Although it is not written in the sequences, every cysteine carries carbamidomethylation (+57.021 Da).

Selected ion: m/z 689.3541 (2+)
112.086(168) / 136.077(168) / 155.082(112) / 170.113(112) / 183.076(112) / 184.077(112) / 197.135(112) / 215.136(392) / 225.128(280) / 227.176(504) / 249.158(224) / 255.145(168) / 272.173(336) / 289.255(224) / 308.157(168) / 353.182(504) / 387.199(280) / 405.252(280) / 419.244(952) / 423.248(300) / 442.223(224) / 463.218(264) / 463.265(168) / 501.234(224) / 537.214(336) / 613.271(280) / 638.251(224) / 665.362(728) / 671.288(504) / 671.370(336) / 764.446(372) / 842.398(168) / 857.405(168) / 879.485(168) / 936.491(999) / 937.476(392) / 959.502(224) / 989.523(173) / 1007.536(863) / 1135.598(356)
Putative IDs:
1. ELQAGDVFVFPR, highly likely
Matched intensity: 47%
Backbone bonds with an ion: 7 of 11
Residues whose order the peaks leave open: E1-L2, V7-V9, P11-R12
Peak assignments: y8 936.491, y3 419.244, y9 1007.536, b3-18 353.182, a2 215.136, y6 764.446, y10 1135.598, y2 272.173, b9 959.502, b4 442.223, y9-18 989.523, y2-17 255.145, b8-18 842.398, y7 879.485

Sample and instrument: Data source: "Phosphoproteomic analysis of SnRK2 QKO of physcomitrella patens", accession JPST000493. The protease used was trypsin. Acquisition instrument: TripleTOF 5600.